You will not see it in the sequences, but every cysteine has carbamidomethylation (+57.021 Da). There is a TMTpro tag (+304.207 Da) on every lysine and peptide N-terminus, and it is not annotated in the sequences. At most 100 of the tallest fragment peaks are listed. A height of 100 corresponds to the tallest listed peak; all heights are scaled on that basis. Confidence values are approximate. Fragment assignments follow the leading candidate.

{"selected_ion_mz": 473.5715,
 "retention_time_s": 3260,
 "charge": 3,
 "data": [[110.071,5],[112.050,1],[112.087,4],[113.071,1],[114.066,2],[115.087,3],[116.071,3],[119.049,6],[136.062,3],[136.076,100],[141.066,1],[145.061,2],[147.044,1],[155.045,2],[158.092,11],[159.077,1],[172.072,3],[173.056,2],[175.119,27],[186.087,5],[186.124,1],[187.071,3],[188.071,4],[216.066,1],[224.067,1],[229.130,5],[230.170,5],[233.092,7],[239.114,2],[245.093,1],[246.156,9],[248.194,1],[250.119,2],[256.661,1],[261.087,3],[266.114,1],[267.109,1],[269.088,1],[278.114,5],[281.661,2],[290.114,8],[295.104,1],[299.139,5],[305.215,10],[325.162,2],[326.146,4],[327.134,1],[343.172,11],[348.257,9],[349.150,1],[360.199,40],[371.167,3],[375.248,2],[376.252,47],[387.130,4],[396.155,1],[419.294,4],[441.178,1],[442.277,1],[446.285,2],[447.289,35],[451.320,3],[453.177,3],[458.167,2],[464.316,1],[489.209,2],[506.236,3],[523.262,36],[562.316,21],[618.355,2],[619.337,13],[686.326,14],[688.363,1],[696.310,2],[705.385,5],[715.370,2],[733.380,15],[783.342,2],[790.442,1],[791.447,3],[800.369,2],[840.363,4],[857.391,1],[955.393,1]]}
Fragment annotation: [(175.12, "y1 +R"), (246.16, "y2 +A"), (360.20, "y3 +N"), (523.26, "y4 +Y"), (686.33, "y5 +Y"), (800.37, "y6 +N"), (857.39, "y7 +G"), (376.25, "b1 +A"), (447.29, "b2 +A"), (562.32, "b3 +D"), (619.34, "b4 +G"), (733.38, "b5 +N"), (158.09, "y1-NH3"), (229.13, "y2-NH3"), (343.17, "y3-NH3"), (506.24, "y4-NH3"), (783.34, "y6-NH3"), (840.36, "y7-NH3"), (955.39, "y8-NH3"), (715.37, "b5-H2O"), (348.26, "a1"), (419.29, "a2"), (705.39, "a5"), (145.06, "int. DG-CO"), (159.08, "int. AD-CO"), (172.07, "int. GN"), (173.06, "int. DG"), (186.09, "int. NA"), (187.07, "int. AD"), (250.12, "int. NY-CO"), (278.11, "int. NY"), (299.14, "int. YY-CO"), (327.13, "int. YY"), (349.15, "int. YNA"), (441.18, "int. NYY"), (112.09, "imm. R-NH3"), (136.08, "imm. Y"), (305.22, "cleaved tag")]
Possible peptides: {"AADGNYYNAR": "99%"}
Modified residues: only the fixed ones
Calculated mass: 1417.6911 Da
Protein: D-glutamate cyclase, mitochondrial (DGLUCY, Q7Z3D6)
Location: 440-449
Residues whose order the peaks leave open: none

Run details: Sample: Homo sapiens. Digestion enzyme: trypsin. Tandem mass spectra were obtained on Orbitrap Exploris 480 by means of HCD fragmentation.